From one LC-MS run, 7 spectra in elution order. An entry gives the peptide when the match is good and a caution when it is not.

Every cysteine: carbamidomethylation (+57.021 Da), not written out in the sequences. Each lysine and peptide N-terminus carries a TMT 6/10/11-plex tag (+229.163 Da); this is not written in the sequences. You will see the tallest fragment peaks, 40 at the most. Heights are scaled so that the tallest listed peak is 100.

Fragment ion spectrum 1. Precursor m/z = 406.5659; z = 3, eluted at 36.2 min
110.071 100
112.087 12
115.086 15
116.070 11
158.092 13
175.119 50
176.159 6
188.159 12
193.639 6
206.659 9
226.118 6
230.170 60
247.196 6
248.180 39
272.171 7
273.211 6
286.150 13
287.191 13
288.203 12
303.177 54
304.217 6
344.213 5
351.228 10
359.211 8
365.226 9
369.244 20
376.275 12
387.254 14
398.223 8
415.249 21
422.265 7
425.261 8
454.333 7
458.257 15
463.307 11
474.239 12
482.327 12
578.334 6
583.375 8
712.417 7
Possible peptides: {"RLTEAN(deam)QR": 0.99}
Cleavages seen: 4 of 7
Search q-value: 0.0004
Ion assignments:
110.071 100 n/a
112.087 12 immonium R-NH3
115.086 15 n/a
116.070 11 n/a
158.092 13 y1-NH3
175.119 50 y1
176.159 6 n/a
188.159 12 n/a
193.639 6 b1 2+
206.659 9 n/a
226.118 6 n/a
230.170 60 whole tag
247.196 6 n/a
248.180 39 n/a
272.171 7 n/a
273.211 6 n/a
286.150 13 y2-NH3
287.191 13 n/a
288.203 12 n/a
303.177 54 y2
304.217 6 n/a
344.213 5 n/a
351.228 10 n/a
359.211 8 n/a
365.226 9 b4 2+
369.244 20 n/a
376.275 12 n/a
387.254 14 n/a
398.223 8 n/a
415.249 21 n/a
422.265 7 n/a
425.261 8 n/a
454.333 7 n/a
458.257 15 b6 2+
463.307 11 n/a
474.239 12 n/a
482.327 12 b2-NH3
578.334 6 n/a
583.375 8 b3-NH3
712.417 7 b4-NH3

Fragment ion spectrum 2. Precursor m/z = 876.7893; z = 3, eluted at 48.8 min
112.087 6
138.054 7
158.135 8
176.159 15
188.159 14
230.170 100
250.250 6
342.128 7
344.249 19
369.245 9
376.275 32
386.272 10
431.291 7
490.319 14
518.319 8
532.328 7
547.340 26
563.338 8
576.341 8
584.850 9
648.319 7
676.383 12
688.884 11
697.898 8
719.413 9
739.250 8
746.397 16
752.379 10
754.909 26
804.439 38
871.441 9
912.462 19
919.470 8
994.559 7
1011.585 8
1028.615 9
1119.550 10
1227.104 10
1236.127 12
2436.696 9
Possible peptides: {"RLQQQQRPEDAEDGAEGGGK isolated at M+1": 0.90}
Cleavages seen: 9 of 19
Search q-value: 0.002
Ion assignments:
112.087 6 immonium R-NH3
138.054 7 n/a
158.135 8 n/a
176.159 15 n/a
188.159 14 n/a
230.170 100 whole tag
250.250 6 n/a
342.128 7 PED internal
344.249 19 n/a
369.245 9 n/a
376.275 32 y1
386.272 10 b1
431.291 7 n/a
490.319 14 y3
518.319 8 n/a
532.328 7 n/a
547.340 26 y4
563.338 8 n/a
576.341 8 n/a
584.850 9 n/a
648.319 7 n/a
676.383 12 y5
688.884 11 b9-NH3 2+
697.898 8 n/a
719.413 9 n/a
739.250 8 n/a
746.397 16 b10-NH3 2+
752.379 10 n/a
754.909 26 b10 2+
804.439 38 y7
871.441 9 n/a
912.462 19 b13 2+
919.470 8 y8
994.559 7 b6-NH3
1011.585 8 b6
1028.615 9 n/a
1119.550 10 y10
1227.104 10 n/a
1236.127 12 n/a
2436.696 9 n/a

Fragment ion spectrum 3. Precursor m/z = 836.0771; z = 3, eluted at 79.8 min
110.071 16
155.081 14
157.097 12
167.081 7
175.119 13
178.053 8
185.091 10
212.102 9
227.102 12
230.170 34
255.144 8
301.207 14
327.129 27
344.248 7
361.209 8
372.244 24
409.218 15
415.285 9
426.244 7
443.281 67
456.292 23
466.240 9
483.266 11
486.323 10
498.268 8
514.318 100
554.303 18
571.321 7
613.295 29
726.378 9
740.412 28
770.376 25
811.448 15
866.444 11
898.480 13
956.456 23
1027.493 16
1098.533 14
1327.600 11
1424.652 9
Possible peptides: {"MHDLN(deam)TDQENLVGTHDAPIR": 0.40, "MHDLNTDQEN(deam)LVGTHDAPIR": 0.25, "MHDLNTDQ(deam)ENLVGTHDAPIR": 0.15}
The fragments leave the site open.
Ion assignments, assuming the first:
110.071 16 immonium H
155.081 14 n/a
157.097 12 n/a
167.081 7 n/a
175.119 13 y1
178.053 8 n/a
185.091 10 n/a
212.102 9 n/a
227.102 12 n/a
230.170 34 whole tag
255.144 8 n/a
301.207 14 n/a
327.129 27 n/a
344.248 7 n/a
361.209 8 b1
372.244 24 n/a
409.218 15 n/a
415.285 9 n/a
426.244 7 n/a
443.281 67 n/a
456.292 23 y4
466.240 9 n/a
483.266 11 n/a
486.323 10 n/a
498.268 8 b2
514.318 100 n/a
554.303 18 n/a
571.321 7 y5
613.295 29 b3
726.378 9 b4
740.412 28 n/a
770.376 25 n/a
811.448 15 n/a
866.444 11 y8
898.480 13 n/a
956.456 23 n/a
1027.493 16 n/a
1098.533 14 n/a
1327.600 11 n/a
1424.652 9 n/a

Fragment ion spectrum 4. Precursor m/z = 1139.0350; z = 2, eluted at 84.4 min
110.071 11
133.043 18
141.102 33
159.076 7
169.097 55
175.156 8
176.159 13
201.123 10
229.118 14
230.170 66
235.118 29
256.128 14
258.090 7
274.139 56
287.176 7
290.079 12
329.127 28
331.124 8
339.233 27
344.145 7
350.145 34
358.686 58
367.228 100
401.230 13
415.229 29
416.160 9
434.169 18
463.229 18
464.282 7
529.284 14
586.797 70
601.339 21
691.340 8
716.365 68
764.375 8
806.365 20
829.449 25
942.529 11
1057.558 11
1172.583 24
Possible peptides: {"HPHDIIDDIN(deam)SGAVECPAS": 0.80}
Ion assignments:
110.071 11 immonium H
133.043 18 immonium C(cam)
141.102 33 PA-CO internal
159.076 7 y2-H2O
169.097 55 PA internal
175.156 8 n/a
176.159 13 n/a
201.123 10 DI-CO internal
229.118 14 DI internal
230.170 66 whole tag
235.118 29 PH internal
256.128 14 y3-H2O
258.090 7 CP internal
274.139 56 y3
287.176 7 n/a
290.079 12 EC internal
329.127 28 CPA internal
331.124 8 N(deam)SGA internal
339.233 27 a1
344.145 7 IDD internal
350.145 34 PHD internal
358.686 58 n/a
367.228 100 b1
401.230 13 n/a
415.229 29 n/a
416.160 9 y4-H2O
434.169 18 y4
463.229 18 PHDI internal
464.282 7 b2
529.284 14 n/a
586.797 70 n/a
601.339 21 b3
691.340 8 PHDIID internal
716.365 68 b4
764.375 8 n/a
806.365 20 n/a
829.449 25 b5
942.529 11 b6
1057.558 11 b7
1172.583 24 b8

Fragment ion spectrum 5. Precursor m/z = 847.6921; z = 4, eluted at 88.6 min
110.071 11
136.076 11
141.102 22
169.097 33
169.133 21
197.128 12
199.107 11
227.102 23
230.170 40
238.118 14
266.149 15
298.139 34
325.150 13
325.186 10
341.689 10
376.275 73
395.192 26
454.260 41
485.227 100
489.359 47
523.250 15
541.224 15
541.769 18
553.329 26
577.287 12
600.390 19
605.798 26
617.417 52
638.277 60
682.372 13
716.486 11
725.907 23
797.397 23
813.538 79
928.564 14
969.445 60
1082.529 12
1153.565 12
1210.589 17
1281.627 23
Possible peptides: {"DPQEPRRPPSSFLLFCQDHYAQLK": 0.30}
Ion assignments:
110.071 11 immonium H
136.076 11 immonium Y
141.102 22 n/a
169.097 33 n/a
169.133 21 n/a
197.128 12 n/a
199.107 11 n/a
227.102 23 n/a
230.170 40 whole tag
238.118 14 n/a
266.149 15 n/a
298.139 34 n/a
325.150 13 n/a
325.186 10 n/a
341.689 10 n/a
376.275 73 y1
395.192 26 n/a
454.260 41 n/a
485.227 100 n/a
489.359 47 y2
523.250 15 n/a
541.224 15 n/a
541.769 18 n/a
553.329 26 n/a
577.287 12 n/a
600.390 19 y3-NH3
605.798 26 n/a
617.417 52 y3
638.277 60 n/a
682.372 13 n/a
716.486 11 n/a
725.907 23 n/a
797.397 23 n/a
813.538 79 n/a
928.564 14 n/a
969.445 60 n/a
1082.529 12 n/a
1153.565 12 n/a
1210.589 17 n/a
1281.627 23 n/a

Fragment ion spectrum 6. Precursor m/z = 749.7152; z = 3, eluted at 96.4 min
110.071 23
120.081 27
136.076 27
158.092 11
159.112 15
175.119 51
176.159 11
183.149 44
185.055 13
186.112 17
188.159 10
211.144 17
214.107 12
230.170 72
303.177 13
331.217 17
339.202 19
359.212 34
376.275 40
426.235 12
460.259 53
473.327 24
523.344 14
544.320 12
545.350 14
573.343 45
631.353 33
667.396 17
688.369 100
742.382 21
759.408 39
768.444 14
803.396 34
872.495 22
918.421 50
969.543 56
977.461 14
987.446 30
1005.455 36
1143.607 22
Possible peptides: {"ETIDN(deam)N(deam)SVSSPLQSLQQR": 0.99}
Cleavages seen: 15 of 17
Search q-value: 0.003
Ion assignments:
110.071 23 n/a
120.081 27 n/a
136.076 27 n/a
158.092 11 y1-NH3
159.112 15 n/a
175.119 51 y1
176.159 11 n/a
183.149 44 PL-CO internal
185.055 13 n/a
186.112 17 n/a
188.159 10 n/a
211.144 17 PL internal
214.107 12 n/a
230.170 72 whole tag
303.177 13 y2
331.217 17 a1
339.202 19 PLQ internal
359.212 34 b1
376.275 40 n/a
426.235 12 SPLQ internal
460.259 53 b2
473.327 24 n/a
523.344 14 n/a
544.320 12 y4
545.350 14 a3
573.343 45 b3
631.353 33 y5
667.396 17 n/a
688.369 100 b4
742.382 21 y6-NH3
759.408 39 y6
768.444 14 n/a
803.396 34 b5
872.495 22 y7
918.421 50 b6
969.543 56 y8
977.461 14 a7
987.446 30 b7-H2O
1005.455 36 b7
1143.607 22 y10

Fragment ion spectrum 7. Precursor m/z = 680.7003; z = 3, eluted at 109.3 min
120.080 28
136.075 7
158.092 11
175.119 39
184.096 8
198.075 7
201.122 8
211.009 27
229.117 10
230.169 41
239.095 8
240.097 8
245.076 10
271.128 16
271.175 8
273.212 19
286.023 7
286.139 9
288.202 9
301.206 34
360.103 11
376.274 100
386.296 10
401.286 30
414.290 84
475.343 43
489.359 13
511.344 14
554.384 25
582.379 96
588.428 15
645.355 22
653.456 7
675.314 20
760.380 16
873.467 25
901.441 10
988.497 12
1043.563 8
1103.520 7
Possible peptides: {"ALPAVQQN(deam)N(deam)LDEDLIR": 0.95}
Cleavages seen: 12 of 15
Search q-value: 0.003
Ion assignments:
120.080 28 n/a
136.075 7 n/a
158.092 11 y1-NH3
175.119 39 y1
184.096 8 n/a
198.075 7 n/a
201.122 8 N(deam)L-CO internal
211.009 27 n/a
229.117 10 N(deam)L internal
230.169 41 whole tag
239.095 8 n/a
240.097 8 n/a
245.076 10 DE internal
271.128 16 n/a
271.175 8 y2-NH3
273.212 19 a1
286.023 7 n/a
286.139 9 n/a
288.202 9 y2
301.206 34 b1
360.103 11 DED internal
376.274 100 n/a
386.296 10 a2
401.286 30 y3
414.290 84 b2
475.343 43 n/a
489.359 13 n/a
511.344 14 b3
554.384 25 a4
582.379 96 b4
588.428 15 n/a
645.355 22 y5
653.456 7 n/a
675.314 20 n/a
760.380 16 y6
873.467 25 y7
901.441 10 n/a
988.497 12 y8
1043.563 8 n/a
1103.520 7 y9

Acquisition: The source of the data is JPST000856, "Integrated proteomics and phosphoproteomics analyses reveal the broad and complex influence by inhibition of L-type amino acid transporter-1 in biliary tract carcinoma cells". Origin (species): Homo sapiens. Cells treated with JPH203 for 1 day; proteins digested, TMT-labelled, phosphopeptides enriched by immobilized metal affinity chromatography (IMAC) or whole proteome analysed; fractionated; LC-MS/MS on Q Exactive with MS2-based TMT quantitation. For digestion, trypsin was used. Recorded on Q Exactive.